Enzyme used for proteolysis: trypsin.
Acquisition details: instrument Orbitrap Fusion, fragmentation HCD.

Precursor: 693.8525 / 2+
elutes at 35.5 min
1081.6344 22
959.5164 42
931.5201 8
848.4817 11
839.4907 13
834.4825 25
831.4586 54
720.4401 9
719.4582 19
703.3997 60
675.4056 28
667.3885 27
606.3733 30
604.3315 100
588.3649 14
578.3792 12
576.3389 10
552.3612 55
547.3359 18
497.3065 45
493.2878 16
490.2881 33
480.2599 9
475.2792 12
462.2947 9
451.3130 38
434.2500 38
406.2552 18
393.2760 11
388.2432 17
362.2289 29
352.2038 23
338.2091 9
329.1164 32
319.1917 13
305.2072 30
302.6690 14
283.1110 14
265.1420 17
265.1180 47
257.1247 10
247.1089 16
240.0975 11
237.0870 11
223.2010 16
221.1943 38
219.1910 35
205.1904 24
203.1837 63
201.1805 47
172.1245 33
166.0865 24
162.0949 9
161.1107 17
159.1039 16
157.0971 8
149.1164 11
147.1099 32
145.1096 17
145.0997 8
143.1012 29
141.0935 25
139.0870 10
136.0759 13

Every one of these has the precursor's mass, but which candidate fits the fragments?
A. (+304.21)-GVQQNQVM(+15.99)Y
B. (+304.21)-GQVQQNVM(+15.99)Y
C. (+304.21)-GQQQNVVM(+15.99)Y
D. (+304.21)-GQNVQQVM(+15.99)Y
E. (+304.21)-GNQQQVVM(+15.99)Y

(+304.21)-GQNVQQVM(+15.99)Y, listed as D.

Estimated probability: 99%
Explained peaks:
ion	m/z
b3	604.3315
b4	703.3997
b5	831.4586
y2-CH4SO	265.1180
b6	959.5164
b2	490.2881
y2	329.1164
b1	362.2289
a4	675.4056
imm(Y)	136.0759
a3	576.3389
a2	462.2947
a6	931.5201